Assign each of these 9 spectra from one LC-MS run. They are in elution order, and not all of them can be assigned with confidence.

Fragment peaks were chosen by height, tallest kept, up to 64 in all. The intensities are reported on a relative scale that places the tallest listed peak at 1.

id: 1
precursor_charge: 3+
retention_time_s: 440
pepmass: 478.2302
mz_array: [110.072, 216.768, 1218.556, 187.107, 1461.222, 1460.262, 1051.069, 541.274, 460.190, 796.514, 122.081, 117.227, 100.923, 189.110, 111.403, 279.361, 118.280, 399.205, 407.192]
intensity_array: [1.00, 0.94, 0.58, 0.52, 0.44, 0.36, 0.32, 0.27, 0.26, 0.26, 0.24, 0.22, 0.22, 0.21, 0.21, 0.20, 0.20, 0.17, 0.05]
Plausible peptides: no reliable match

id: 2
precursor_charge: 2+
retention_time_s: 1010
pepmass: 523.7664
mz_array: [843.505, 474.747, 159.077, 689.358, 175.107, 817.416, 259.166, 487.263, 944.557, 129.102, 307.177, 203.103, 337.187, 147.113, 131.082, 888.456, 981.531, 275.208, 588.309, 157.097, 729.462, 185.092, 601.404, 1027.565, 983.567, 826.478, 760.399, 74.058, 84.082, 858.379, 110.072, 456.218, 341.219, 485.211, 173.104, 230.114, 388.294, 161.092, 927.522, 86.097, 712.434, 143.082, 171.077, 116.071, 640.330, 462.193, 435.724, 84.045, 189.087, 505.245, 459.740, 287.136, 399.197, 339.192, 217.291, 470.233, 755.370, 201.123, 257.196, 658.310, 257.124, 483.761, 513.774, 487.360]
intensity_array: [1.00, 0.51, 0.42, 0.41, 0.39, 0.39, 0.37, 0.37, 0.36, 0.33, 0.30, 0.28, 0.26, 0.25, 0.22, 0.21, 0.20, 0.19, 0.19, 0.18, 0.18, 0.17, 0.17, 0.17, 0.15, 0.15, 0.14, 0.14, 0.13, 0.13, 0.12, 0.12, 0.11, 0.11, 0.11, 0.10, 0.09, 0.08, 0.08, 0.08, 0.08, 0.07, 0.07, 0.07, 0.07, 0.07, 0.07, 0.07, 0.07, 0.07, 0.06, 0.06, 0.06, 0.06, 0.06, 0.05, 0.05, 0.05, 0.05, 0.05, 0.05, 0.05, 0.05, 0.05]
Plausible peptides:
* SAAGATTPSQR | fairly high
Fragment ions:
84.05 imm. Q-NH3
131.08 a2
159.08 b2
230.11 b3
287.14 b4
435.72 y9-H2O++
470.23 y4-NH3
487.26 y4
588.31 y5
689.36 y6
760.40 y7
817.42 y8
888.46 y9
Apparently also in the isolation window: TTNQNVIKK (2+, m/z 523.31): y1 147.11, b2 203.10, y2 275.21, y3 388.29, y4 487.36, y5 601.40, y6 729.46, y7 843.51, y8 944.56

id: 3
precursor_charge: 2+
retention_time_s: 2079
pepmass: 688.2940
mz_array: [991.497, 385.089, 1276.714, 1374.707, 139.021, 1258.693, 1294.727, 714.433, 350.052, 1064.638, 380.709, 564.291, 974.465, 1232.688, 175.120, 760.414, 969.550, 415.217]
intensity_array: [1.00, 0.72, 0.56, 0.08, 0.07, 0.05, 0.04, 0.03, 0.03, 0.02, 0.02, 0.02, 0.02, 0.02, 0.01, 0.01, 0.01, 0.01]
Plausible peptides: not identified

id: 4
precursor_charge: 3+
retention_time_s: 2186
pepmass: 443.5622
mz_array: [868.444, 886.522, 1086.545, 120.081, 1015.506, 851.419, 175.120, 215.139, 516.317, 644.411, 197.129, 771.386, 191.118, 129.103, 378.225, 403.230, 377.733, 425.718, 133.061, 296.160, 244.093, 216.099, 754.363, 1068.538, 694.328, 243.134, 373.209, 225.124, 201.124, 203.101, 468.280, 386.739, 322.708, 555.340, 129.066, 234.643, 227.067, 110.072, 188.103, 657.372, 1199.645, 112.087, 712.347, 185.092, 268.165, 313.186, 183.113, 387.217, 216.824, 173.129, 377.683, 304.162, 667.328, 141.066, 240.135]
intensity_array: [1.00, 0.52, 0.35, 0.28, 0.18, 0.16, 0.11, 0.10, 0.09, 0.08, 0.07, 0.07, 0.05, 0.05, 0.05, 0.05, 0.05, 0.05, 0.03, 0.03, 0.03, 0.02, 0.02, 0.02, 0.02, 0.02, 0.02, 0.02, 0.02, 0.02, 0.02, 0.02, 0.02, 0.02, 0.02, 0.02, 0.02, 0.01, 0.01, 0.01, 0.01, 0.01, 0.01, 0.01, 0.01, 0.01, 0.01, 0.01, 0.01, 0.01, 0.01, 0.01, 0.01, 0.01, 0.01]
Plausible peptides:
* ELAFPSSEHRR | high
Fragment ions:
110.07 imm. H
112.09 imm. R-NH3
120.08 imm. F
175.12 y1
185.09 internal PS
215.14 a2
225.12 b2-H2O
234.64 y3++
243.13 b2
296.16 b3-H2O
377.68 y6-NH3++
425.72 y7-H2O++
468.28 y3
667.33 y5-NH3
694.33 internal PSSEHR
754.36 y6-NH3
771.39 y6
851.42 y7-NH3
868.44 y7
1015.51 y8
1068.54 y9-H2O
1086.55 y9

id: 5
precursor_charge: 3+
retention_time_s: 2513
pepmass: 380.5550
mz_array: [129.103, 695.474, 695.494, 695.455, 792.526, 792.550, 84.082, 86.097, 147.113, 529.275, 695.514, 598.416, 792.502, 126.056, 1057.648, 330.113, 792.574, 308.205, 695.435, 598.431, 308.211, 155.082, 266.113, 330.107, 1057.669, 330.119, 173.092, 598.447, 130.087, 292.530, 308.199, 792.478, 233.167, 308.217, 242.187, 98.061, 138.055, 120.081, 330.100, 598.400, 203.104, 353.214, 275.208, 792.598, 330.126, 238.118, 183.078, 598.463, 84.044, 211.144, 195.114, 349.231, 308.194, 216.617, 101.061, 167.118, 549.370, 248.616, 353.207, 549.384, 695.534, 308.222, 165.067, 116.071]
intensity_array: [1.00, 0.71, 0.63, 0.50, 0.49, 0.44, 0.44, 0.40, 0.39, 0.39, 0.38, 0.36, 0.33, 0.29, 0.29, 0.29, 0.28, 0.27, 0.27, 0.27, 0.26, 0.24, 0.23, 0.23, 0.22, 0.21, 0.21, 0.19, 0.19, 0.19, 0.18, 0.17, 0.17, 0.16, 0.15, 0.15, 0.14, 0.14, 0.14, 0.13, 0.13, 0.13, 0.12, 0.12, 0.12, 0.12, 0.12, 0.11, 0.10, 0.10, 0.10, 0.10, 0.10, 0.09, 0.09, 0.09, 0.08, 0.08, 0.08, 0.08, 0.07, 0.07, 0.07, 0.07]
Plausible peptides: unassigned

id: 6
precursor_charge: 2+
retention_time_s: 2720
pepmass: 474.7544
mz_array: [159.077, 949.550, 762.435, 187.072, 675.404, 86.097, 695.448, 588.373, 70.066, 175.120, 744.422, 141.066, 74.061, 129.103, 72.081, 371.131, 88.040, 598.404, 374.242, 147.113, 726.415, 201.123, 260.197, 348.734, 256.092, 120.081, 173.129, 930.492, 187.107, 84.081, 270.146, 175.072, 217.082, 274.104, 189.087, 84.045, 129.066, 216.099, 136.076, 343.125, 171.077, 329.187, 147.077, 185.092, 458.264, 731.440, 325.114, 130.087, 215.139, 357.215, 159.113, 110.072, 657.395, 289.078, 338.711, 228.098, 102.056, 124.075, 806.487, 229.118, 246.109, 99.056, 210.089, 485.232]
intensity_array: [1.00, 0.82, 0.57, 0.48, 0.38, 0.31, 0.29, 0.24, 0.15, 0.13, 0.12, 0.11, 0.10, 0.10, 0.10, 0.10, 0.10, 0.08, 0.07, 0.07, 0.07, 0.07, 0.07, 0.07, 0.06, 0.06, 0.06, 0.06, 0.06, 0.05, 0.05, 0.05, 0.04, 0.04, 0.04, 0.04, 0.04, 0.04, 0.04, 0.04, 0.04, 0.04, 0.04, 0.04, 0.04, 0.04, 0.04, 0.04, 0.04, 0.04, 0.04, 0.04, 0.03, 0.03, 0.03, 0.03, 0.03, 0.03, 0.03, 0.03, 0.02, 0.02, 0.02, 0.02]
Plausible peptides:
* DASSLTNLK | fairly high
Fragment ions:
74.06 imm. T
84.08 imm. K-NH3
86.10 imm. L/I
88.04 a1
129.10 y1-H2O
130.09 y1-NH3
147.08 internal SS-CO
147.11 y1
159.08 a2
173.13 internal SL-CO
175.07 internal SS
187.07 b2
201.12 internal SL
215.14 internal LT
216.10 internal TN
246.11 a3
256.09 b3-H2O
260.20 y2
274.10 b3
343.13 b4-H2O
357.22 y3-NH3
374.24 y3
458.26 y4-NH3
588.37 y5
657.40 y6-H2O
675.40 y6
744.42 y7-H2O
762.44 y7

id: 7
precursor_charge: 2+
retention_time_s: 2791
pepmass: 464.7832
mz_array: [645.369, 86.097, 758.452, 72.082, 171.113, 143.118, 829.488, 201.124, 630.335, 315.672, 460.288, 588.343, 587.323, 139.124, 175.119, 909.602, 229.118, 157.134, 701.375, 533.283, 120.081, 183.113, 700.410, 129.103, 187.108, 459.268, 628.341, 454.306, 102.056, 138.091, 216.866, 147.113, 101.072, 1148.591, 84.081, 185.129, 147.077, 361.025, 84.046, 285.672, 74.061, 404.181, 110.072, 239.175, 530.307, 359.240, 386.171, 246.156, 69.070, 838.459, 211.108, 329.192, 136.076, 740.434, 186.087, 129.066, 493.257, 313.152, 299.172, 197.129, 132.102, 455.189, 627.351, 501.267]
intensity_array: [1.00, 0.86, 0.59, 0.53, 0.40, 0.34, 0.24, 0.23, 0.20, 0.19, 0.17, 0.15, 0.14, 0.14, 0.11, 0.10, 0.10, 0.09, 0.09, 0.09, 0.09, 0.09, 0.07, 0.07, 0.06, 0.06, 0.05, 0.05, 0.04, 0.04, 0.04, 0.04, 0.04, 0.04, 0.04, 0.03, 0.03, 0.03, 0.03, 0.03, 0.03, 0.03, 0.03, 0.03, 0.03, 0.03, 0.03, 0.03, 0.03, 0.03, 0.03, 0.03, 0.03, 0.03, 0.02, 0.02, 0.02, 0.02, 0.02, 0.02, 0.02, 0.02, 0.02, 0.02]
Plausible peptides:
* VAIGQTLAR | high
Fragment ions:
72.08 imm. V
74.06 imm. T
84.05 imm. Q-NH3
86.10 imm. L/I
101.07 imm. Q
143.12 a2
157.13 internal AI-CO
171.11 b2
175.12 y1
185.13 internal AI
186.09 internal GQ
246.16 y2
285.67 y5-H2O++
299.17 internal IGQ
359.24 y3
460.29 y4
588.34 y5
627.35 y6-H2O
628.34 y6-NH3
645.37 y6
740.43 y7-H2O
758.45 y7
829.49 y8
Apparently also in the isolation window: EVAPGFGPR (2+, m/z 465.25): b2 229.12, y3 329.19, y5 533.28, y6 630.34, y7 701.38

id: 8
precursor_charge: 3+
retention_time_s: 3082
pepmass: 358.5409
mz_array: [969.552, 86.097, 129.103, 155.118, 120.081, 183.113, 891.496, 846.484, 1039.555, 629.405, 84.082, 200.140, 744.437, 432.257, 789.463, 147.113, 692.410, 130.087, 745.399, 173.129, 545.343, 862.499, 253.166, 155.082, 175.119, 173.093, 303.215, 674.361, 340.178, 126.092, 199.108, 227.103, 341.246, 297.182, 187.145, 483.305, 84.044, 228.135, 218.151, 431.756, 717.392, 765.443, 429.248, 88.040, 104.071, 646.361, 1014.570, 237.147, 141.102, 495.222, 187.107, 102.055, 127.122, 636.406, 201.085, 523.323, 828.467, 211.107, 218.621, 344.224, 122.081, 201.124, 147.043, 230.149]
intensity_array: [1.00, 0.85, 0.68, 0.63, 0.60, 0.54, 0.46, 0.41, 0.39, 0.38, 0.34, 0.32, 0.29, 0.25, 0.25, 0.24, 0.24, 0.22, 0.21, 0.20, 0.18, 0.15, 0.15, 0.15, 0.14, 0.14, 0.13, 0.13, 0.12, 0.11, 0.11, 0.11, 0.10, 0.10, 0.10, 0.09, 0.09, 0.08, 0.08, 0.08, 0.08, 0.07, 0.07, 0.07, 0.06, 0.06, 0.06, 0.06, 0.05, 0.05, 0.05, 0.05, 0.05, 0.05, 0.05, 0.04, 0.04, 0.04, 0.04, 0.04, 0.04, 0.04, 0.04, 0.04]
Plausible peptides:
* NIGPFLEKR | high
Fragment ions:
84.04 imm. E-H2O
84.08 imm. K-NH3
86.10 imm. L/I
102.06 imm. E
120.08 imm. F
175.12 y1
200.14 a2
211.11 b2-NH3
228.14 b2
303.22 y2
432.26 y3
545.34 y4
692.41 y5
789.46 y6
828.47 y7-H2O
846.48 y7

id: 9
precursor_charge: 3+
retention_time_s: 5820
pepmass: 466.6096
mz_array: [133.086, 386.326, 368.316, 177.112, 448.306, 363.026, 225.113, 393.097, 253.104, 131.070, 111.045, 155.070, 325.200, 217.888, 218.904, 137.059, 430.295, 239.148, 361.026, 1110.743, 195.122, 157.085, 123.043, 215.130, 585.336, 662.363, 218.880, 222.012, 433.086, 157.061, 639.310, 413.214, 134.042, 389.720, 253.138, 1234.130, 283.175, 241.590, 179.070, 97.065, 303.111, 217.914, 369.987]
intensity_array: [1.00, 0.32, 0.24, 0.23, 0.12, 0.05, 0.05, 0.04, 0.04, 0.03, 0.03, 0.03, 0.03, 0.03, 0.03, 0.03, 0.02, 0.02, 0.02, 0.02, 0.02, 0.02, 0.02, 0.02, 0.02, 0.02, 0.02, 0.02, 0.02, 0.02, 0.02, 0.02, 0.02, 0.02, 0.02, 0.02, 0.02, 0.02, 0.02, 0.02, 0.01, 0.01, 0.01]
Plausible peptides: no confident match

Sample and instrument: The biological source of the sample is Homo sapiens. Recorded for this sample: extract: MHC class I immunoprecipitated peptides. The workflow contained no protease digestion step. Instrument | orbitrap.